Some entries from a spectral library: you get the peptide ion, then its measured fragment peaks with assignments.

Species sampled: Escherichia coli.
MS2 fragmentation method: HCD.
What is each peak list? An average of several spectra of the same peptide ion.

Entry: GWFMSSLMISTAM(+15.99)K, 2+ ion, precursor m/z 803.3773
116.07   156
120.08   999 "imm F"
129.10   384 "y1-H2O"
130.09   174 "y1-NH3"
132.08   143
136.08   468
143.12   173
147.08   202
147.11   371 "y1"
155.08   142
169.13   180
173.13   137
175.12   207
183.15   370
187.09   155
211.14   270
212.10   267
215.14   484
216.11   168 "a2"
226.12   218
227.10   172
229.16   799
230.11   345
242.15   149
244.11   714 "b2"
244.13   292
272.17   244
361.20   147
365.19   197 "y3"
390.18   139
391.18   255 "b3"
399.17   310
416.19   214
417.19   195
442.28   134
466.23   142 "y4"
477.28   133
543.75   280
544.26   151
553.27   253 "y5"
579.27   144
584.35   217
600.30   178
605.32   153
621.32   239
627.30   135
635.81   140
671.33   158
674.30   189
699.38   298
733.38   191 "y7-CH4SO"
734.41   140
770.42   322
883.50   269
933.31   179
933.50   225 "y9-CH4SO"
954.53   281
1020.53   241 "y10-CH4SO"
1057.64   408
1058.63   989
1084.54   137 "y10"
1086.49   172
1103.63   255
1215.59   151 "y11"
Reliability: 99%